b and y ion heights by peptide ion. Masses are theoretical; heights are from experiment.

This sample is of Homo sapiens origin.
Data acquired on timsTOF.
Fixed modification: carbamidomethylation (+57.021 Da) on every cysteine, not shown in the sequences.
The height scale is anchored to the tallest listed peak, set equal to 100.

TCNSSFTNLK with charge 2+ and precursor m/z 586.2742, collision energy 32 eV
374.240 55 y3
463.161 70 b4
475.287 48 y4
622.356 42 y5
709.388 100 y6
796.420 83 y7
910.463 53 y8
1070.494 41 y9

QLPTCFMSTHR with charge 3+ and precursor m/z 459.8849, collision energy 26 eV
242.150 91 b2
312.178 67 y2
316.153 77 y5++
389.687 42 y6++
413.226 45 y3
469.702 54 y7++
500.258 47 y4
520.226 100 y8++
568.752 90 y9++
600.281 19 b5
602.268 19 b10++
625.294 46 y10++
631.298 31 y5
747.349 17 b6
778.366 64 y6
938.397 28 y7
1039.445 19 y8

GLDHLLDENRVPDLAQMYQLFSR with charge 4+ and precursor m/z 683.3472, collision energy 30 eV
262.151 56 y2
407.216 69 y6++
409.219 30 y3
423.199 34 b4
472.737 74 y7++
522.303 43 y4
536.283 53 b5
536.766 59 y8++
631.828 62 b11++
649.367 15 b6
650.362 59 y5
737.868 80 b13++
764.394 36 b7
794.410 81 b14++
813.425 44 y6
829.928 44 b15++
893.958 100 b16++
944.466 39 y7
959.478 70 b17++
1007.479 37 b9
1041.010 71 b18++
1041.507 17 y17++
1072.524 17 y8
1098.049 50 y18++
1105.039 23 b19++

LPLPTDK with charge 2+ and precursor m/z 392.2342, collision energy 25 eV
211.144 26 b2
262.140 32 y2
324.228 31 b3
363.187 47 y3
460.240 77 y4
522.329 49 b5
573.324 75 y5
670.377 100 y6

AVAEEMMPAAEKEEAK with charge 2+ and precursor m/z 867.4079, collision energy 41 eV
604.330 66 y5
631.276 81 b6
733.373 100 y6
972.500 68 y9
1130.486 28 b11
1234.581 63 y11
1363.623 56 y12

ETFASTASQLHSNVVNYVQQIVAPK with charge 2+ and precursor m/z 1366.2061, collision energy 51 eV
414.271 100 y4
655.414 44 y6
882.541 74 y8
1258.715 39 y11
1374.628 66 b13
1471.827 38 y13
1473.697 76 b14

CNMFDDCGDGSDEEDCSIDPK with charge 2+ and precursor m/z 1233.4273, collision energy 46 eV
244.166 86 y2
553.190 59 b4
668.217 96 b5
719.339 39 y6
783.244 100 b6
1351.532 80 y12

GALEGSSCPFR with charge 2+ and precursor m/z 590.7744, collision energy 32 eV
371.193 21 b4
419.240 73 y3
515.246 20 b6
579.271 27 y4
666.303 90 y5
753.335 22 y6
810.356 94 y7
939.399 100 y8

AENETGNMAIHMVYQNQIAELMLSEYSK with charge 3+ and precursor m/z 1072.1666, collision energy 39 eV
234.145 33 y2
397.208 40 y3
444.173 44 b4
526.251 57 y4
545.220 29 b5
613.283 31 y5
650.276 75 b12++
699.811 96 b13++
726.367 45 y6
781.342 71 b14++
827.411 100 y14++
857.407 38 y7
908.943 83 y15++
958.477 58 y16++
966.422 56 b17++
970.491 43 y8
1022.964 75 b18++
1058.483 21 b19++
1092.527 42 y18++
1099.534 17 y9
1123.004 25 b20++
1170.571 36 y10
1179.546 63 b21++
1184.587 71 y20++
1283.655 69 y11
1301.609 58 b23++
1335.640 42 y23++
1386.164 39 y24++
1398.614 45 b13
1491.177 66 b26++
1689.736 67 b15